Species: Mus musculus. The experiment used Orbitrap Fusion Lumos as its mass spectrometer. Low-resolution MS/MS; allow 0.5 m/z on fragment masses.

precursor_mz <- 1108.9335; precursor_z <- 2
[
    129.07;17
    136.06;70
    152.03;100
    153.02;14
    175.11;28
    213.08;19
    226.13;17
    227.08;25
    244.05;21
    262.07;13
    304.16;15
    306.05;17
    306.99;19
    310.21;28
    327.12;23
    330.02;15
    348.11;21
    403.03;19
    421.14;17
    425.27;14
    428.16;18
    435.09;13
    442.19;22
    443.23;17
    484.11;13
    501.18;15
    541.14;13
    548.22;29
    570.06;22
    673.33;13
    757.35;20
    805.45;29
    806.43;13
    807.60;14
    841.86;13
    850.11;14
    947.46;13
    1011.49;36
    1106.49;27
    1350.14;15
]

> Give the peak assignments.
y1: 175.11
y2: 304.16
y3: 435.09
y4: 548.22
y7: 805.45
y10: 1106.49
b3: 425.27
b3-98: 327.12
b4-98: 442.19
b5-98: 570.06
b7-18: 850.11
y7 isotope: 806.43

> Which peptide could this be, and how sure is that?
S(ph)EQDQAENEGEDSAVLMER (high, 99%)

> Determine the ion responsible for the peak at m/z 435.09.
The peak at m/z 435.09 is the ion y3, which here means the last 3 residues (MER), charge 1+.

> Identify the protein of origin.
Eukaryotic translation initiation factor 3 subunit C (Eif3c, Q8R1B4), residues 530 to 548.

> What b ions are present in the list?
b3.

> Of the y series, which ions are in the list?
y1, y2, y3, y4, y7 and y10.